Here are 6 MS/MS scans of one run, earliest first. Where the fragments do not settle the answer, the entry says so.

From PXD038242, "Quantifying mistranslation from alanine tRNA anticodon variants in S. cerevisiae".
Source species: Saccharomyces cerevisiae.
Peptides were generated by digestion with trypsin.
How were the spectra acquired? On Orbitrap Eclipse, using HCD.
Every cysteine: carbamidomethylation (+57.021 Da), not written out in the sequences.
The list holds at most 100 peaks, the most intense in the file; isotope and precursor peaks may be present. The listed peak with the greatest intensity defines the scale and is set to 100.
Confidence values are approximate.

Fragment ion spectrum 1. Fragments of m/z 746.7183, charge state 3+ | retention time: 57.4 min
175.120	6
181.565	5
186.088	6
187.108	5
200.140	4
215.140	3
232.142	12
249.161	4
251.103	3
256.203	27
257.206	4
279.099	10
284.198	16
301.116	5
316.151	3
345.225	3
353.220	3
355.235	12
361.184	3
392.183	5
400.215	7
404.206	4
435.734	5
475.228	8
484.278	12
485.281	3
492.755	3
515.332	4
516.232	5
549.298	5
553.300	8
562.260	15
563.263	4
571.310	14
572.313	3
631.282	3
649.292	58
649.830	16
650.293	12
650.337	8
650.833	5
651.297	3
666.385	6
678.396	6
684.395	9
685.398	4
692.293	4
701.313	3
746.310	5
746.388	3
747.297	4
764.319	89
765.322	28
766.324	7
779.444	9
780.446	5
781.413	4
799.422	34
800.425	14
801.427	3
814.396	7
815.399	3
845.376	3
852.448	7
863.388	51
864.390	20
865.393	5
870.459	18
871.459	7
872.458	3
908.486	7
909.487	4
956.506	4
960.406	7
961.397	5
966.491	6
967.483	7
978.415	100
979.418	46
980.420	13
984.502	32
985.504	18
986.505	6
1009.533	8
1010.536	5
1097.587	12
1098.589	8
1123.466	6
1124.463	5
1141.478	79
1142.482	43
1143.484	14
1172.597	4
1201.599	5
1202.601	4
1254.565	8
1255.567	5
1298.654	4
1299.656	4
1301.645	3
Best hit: no confident match
Neutral mass: 2237.133 Da

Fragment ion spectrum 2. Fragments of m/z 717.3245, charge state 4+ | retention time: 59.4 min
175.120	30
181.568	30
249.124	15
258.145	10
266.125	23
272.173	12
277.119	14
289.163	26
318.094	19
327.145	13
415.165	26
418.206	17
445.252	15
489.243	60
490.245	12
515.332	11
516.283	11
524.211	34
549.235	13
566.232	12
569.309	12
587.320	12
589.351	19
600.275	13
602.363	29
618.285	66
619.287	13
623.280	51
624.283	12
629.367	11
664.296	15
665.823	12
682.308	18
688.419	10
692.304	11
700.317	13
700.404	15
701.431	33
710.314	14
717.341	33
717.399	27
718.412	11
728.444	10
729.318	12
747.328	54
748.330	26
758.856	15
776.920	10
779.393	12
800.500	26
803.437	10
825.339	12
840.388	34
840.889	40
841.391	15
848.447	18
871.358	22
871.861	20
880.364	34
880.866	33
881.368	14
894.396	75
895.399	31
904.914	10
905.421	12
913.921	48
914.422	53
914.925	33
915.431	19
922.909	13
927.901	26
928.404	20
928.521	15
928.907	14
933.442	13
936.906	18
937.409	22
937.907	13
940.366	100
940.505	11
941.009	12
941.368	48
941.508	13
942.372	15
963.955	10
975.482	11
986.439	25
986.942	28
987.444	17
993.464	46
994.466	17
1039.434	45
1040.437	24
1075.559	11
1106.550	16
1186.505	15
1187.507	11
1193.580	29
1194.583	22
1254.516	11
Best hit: HQEEVSDDVFYGEHSIVFEEAENR selected as M+1, confident
Molecular formula: C124H177N33O46; Bond coverage: 20 of 23; Protein: Ornithine carbamoyltransferase (ARG3, P05150); Protein's organism: Saccharomyces cerevisiae; Neutral mass: 2865.269 Da (M+1 peak)
Assignments: b8 940.366, y7 894.396, y5 618.285, y4 489.243, y6 747.328, y15++ M+1 914.422, b5 623.280, y15++ 913.921, b8 M+1 941.368, y8 993.464, b9 1039.434, y14++ M+1 840.889, y14++ 840.388, b4 524.211, b15++ 880.364, b15++ M+1 880.866, y15++ M+2 914.925, y7 M+1 895.399, y1 175.120, y10 1193.580, b17++ M+1 986.942, b16-H2O++ 927.901, y6 M+1 748.330, y2 289.163, b17++ 986.439, b9 M+1 1040.437, b2 266.125, b15-H2O++ 871.358, b16++ M+1 937.409, y10 M+1 1194.583, b15-H2O++ M+1 871.861, b16-H2O++ M+1 928.404, internal-SDD 318.094, y15++ M+3 915.431, b16++ 936.906, y3 418.206, b17++ M+2 987.444, y8 M+1 994.466, y9 1106.550, y13++ 758.856, y14++ M+2 841.391, b8 M+2 942.372, b10 1186.505, internal-FE-CO 249.124, b6 710.314, b15++ M+2 881.368, internal-FE 277.119, b16-H2O++ M+2 928.907, y5 M+1 619.287, b16++ M+2 937.907, y5-H2O 600.275, y15-H2O++ M+1 905.421, y6-H2O 729.318, y4 M+1 490.245, b7 825.339, b5 M+1 624.283, y11++ 665.823, b6-H2O 692.304, b10 M+1 1187.507, y15-H2O++ 904.914

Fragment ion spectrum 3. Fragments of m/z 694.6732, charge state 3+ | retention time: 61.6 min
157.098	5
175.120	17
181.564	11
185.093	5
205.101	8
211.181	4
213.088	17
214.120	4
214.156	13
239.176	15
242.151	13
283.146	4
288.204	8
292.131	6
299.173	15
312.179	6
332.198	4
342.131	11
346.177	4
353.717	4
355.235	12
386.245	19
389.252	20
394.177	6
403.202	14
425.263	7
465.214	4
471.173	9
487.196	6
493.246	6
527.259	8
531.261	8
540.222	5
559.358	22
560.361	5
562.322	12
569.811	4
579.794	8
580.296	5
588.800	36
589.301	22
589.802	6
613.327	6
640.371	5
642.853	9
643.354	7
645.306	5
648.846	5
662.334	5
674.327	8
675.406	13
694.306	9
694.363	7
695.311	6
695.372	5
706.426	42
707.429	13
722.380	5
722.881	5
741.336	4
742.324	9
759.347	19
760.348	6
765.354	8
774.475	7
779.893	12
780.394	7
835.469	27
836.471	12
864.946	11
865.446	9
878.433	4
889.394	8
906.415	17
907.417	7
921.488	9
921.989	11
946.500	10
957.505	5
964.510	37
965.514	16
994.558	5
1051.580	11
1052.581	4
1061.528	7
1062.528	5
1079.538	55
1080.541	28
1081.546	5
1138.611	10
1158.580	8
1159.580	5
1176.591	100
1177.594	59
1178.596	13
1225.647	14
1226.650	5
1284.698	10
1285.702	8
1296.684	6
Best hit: TMK(+42.01)QGGNFPDEEFK(+42.01)TLR, fairly confident
Molecular formula: C91H140N24O30S; Bond coverage: 13 of 16; Protein: Pentafunctional AROM polypeptide (ARO1, P08566); Protein's organism: Saccharomyces cerevisiae; Neutral mass: 2080.998 Da
Assignments: y9 1176.591, y9 M+1 1177.594, y8 1079.538, y5 706.426, y7 964.510, y9++ 588.800, y8 M+1 1080.541, y6 835.469, y9++ M+1 589.301, y4 559.358, y3 389.252, b7 759.347, internal-PD 213.088, b8 906.415, y1 175.120, y7 M+1 965.514, internal-K(+42.01)Q 299.173, b3 403.202, y5 M+1 707.429, y9 M+2 1178.596, y6 M+1 836.471, internal-PDE 342.131, y7-H2O 946.500, b7-NH3 742.324, internal-PDEE 471.173, b4 531.261, y9-H2O++ 579.794, b8-NH3 889.394, y2 288.204, y9-H2O 1158.580, a2 205.101, b8 M+1 907.417, y8-H2O 1061.528, b7 M+1 760.348, y9++ M+2 589.802, internal-PD-CO 185.093, y8 M+2 1081.546, y9-H2O M+1 1159.580, y4 M+1 560.361, y8-H2O M+1 1062.528, b6 645.306, y10++ 662.334, y9-H2O++ M+1 580.296, b7-H2O 741.336, y5++ 353.717

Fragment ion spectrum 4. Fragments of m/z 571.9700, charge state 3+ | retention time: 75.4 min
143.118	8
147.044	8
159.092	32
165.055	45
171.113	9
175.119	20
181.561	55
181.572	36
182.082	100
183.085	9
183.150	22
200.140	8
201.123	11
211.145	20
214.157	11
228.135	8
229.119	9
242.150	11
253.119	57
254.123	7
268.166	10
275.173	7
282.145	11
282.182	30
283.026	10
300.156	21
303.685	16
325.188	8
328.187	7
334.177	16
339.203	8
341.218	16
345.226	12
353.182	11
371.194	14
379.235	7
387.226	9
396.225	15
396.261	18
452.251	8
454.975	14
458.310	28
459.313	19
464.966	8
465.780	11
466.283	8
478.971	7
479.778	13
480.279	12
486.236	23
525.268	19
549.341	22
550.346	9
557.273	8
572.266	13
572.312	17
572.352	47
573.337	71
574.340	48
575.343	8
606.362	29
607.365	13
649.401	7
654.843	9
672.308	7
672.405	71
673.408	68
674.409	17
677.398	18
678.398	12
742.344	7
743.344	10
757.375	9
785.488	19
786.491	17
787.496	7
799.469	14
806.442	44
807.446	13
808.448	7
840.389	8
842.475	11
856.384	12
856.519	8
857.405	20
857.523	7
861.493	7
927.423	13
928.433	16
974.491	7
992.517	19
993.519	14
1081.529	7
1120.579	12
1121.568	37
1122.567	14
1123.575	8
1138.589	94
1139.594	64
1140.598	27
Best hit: YK(+42.01)SYSANALVDLVAR selected as M+2, leaning; YK(+42.01)SYSAN(+0.98)ALVDLVAR selected as M+1, doubtful
The 1 Da shift has two readings: isotope or deamidation.
Protein: Elongator complex protein 3 (ELP3, Q02908); Protein's organism: Saccharomyces cerevisiae; Neutral mass: 1712.888 Da (M+2 peak)
Assignments (top candidate): y6 672.405, y6 M+1 673.408, b10-H2O 1121.568, y4 458.310, y1 175.119, y7 785.488, y7 M+1 786.491, y6 M+2 674.409, b8 M+1 928.433, b2 334.177, b10-H2O M+1 1122.567, b8 927.423, y3 345.226, b7 856.384, b6 M+1 743.344, y8 856.519, K(ac) immonium 143.118, b10-H2O M+2 1123.575, y7 M+2 787.496, y8 M+1 857.523, b6 742.344

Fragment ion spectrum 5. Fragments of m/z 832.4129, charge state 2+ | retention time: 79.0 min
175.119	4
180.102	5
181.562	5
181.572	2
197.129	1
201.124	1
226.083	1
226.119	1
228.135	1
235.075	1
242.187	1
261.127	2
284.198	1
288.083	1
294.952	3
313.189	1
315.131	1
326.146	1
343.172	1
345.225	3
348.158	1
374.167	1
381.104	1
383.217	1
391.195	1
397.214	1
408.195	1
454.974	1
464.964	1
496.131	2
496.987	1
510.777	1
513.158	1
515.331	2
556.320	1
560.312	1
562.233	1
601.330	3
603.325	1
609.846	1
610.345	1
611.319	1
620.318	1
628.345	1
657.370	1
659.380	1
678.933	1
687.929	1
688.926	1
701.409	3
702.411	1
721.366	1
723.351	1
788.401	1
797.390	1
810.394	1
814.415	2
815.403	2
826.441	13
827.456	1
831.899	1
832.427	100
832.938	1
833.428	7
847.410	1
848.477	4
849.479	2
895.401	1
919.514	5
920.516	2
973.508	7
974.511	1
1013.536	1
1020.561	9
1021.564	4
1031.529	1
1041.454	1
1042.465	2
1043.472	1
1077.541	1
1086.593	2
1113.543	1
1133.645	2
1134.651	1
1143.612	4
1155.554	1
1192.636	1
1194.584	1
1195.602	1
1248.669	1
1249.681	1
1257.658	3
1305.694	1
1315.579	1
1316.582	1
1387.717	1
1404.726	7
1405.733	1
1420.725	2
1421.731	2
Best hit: ENN(+0.98)GDITAFWK(+42.01)GLR, fairly confident
Molecular formula: C74H110N20O24; Bond coverage: 11 of 13; Protein: Peroxisomal adenine nucleotide transporter 1 (ANT1, Q06497); Protein's organism: Saccharomyces cerevisiae; Neutral mass: 1662.811 Da
Assignments: y8 1020.561, y7 919.514, y1 175.119, y8 M+1 1021.564, y6 848.477, y3 345.225, y5 701.409, y12 1420.725, y7 M+1 920.516, y6 M+1 849.479, y9 1133.645, y12 M+1 1421.731, y4 515.331, b5-H2O 513.158, y11 1305.694, b2-H2O 226.083, y10 1248.669, y5 M+1 702.411, y10 M+1 1249.681, y9 M+1 1134.651, internal-N(+0.98)GD 288.083

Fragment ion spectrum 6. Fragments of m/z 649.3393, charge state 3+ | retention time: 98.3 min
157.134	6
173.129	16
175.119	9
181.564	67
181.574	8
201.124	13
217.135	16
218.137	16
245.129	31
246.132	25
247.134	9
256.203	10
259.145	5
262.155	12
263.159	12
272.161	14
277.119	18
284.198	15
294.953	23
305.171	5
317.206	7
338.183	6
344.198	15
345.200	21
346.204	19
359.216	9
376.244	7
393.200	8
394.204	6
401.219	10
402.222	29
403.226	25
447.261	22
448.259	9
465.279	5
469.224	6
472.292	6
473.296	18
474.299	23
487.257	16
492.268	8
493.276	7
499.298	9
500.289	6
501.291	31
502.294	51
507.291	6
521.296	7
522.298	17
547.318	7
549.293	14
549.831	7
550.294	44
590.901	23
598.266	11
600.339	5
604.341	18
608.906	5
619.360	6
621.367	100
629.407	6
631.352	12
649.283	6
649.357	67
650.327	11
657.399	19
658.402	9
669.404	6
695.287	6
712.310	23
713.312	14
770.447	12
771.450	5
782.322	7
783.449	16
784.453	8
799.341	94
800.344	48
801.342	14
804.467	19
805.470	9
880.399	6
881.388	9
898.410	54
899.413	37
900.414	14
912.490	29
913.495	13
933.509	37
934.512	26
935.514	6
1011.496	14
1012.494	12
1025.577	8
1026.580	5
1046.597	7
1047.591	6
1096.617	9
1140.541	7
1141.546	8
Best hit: K(+42.01)LYPLFEIVSNEMYR selected as M+2, confident
Molecular formula: C91H138N20O25S; Bond coverage: 12 of 14; Protein: Protein SST2 (SST2, P11972); Protein's organism: Saccharomyces cerevisiae; Neutral mass: 1944.996 Da (M+2 peak)
Assignments: y6 799.341, y7 898.410, y6 M+1 800.344, b7 933.509, y7 M+1 899.413, b7 M+1 934.512, y5 712.310, b3 447.261, b5 657.399, b6 804.467, internal-PLFE 487.257, b2 284.198, y6 M+2 801.342, y8 1011.496, y7 M+2 900.414, y5 M+1 713.312, y8 M+1 1012.494, y4 598.266, a2 256.203, b6 M+1 805.470, y1 175.119, y7-NH3 881.388, b5 M+1 658.402, y9 M+1 1141.546, y9 1140.541, y6-NH3 782.322, b8 1046.597, y3 469.224, y2 338.183, y5-NH3 695.287, a5 629.407, y7-H2O 880.399, b8 M+1 1047.591, b7 M+2 935.514, internal-PLFEI 600.339